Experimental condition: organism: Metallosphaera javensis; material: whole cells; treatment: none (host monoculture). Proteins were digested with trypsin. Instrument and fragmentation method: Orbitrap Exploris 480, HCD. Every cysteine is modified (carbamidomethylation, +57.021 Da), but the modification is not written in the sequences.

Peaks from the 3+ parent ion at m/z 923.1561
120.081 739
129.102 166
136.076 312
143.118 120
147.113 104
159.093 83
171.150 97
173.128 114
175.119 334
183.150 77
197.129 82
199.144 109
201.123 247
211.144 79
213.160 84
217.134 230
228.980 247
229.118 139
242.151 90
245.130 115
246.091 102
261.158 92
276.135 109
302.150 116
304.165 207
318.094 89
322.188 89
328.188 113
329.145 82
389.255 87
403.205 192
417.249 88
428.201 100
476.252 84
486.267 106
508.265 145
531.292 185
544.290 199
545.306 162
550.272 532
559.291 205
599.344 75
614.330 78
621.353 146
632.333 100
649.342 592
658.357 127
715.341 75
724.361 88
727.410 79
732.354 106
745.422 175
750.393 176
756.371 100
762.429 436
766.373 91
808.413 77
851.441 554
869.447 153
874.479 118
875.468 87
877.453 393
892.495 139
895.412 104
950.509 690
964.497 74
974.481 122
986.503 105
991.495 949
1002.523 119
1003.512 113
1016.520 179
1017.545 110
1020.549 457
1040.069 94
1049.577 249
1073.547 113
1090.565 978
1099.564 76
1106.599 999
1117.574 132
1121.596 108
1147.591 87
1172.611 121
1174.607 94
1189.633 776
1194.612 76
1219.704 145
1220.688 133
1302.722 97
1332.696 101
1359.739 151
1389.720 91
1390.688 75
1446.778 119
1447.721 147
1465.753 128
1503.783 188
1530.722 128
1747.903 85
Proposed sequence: VGFIQSLFQPFGSGIVVNDIVFNNR 0.99
PTMs: none
Calculated mass: 2766.4493 Da
Precursor mass error: -1.0 ppm
Explained intensity: 59%
Stretches of unproven order: V1-F3, P10-F11
Fragment annotation: immonium F at 120.081 | a2 at 129.102 | VV-CO internal at 171.150 | SL-CO internal at 173.128 | y1 at 175.119 | VV internal at 199.144 | SL internal at 201.123 | IV internal at 213.160 | PF-CO internal at 217.134 | DI internal at 229.118 | IQ internal at 242.151 | PF internal at 245.130 | FI internal at 261.158 | FQ internal at 276.135 | PFG internal at 302.150 | b3 at 304.165 | DIV internal at 328.188 | VND internal at 329.145 | a4 at 389.255 | y3 at 403.205 | b4 at 417.249 | FIQS internal at 476.252 | b5 at 545.306 | y4 at 550.272 | PFGSGI internal at 559.291 | b6-H2O at 614.330 | b6 at 632.333 | y5 at 649.342 | b7-H2O at 727.410 | b7 at 745.422 | y6 at 762.429 | b8-H2O at 874.479 | b8-NH3 at 875.468 | y7 at 877.453 | b8 at 892.495 | y8-NH3 at 974.481 | y8 at 991.495 | b9-NH3 at 1003.512 | b9 at 1020.549 | y9-NH3 at 1073.547 | y9 at 1090.565 | y10-NH3 at 1172.611 | y10 at 1189.633 | y11 at 1302.722 | y12 at 1359.739 | y13 at 1446.778 | b14-H2O at 1447.721 | b14 at 1465.753 | y14 at 1503.783 | y16 at 1747.903